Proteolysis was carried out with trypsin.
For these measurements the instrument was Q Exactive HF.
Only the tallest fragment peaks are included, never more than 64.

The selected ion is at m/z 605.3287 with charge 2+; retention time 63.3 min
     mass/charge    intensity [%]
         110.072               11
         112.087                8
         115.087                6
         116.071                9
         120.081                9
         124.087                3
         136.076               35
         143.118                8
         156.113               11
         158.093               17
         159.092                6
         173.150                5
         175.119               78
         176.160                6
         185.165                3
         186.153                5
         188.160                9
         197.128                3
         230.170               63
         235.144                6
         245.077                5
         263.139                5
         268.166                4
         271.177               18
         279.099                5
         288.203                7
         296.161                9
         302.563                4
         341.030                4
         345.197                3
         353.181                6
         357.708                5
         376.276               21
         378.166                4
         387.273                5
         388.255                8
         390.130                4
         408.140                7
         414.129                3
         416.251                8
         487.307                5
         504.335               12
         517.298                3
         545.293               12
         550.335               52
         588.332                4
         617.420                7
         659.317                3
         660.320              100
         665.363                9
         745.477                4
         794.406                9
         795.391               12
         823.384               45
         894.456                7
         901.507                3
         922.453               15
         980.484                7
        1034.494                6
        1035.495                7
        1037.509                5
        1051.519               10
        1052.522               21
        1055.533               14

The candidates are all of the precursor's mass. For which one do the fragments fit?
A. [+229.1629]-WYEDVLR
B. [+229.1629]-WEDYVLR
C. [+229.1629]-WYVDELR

Selected: B, [+229.1629]-WEDYVLR. Per candidate, the matched b and y ions number 7 for A, 11 for B and 5 for C.

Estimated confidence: near certain
Fragment ions: 112.087 Imm-R-17 | 136.076 Imm-Y | 158.093 y1-17 | 159.092 Imm-W | 175.119 y1 | 230.170 whole tag | 235.144 int. YV-28 | 245.077 int. ED | 263.139 int. YV | 271.177 y2-17 | 279.099 int. DY | 288.203 y2 | 378.166 int. DYV | 387.273 y3 | 388.255 a1 | 390.130 int. EDY-18 | 408.140 int. EDY | 416.251 b1 | 517.298 a2 | 545.293 b2 | 550.335 y4 | 660.320 b3 | 665.363 y5 | 794.406 y6 | 795.391 a4 | 823.384 b4 | 894.456 a5 | 922.453 b5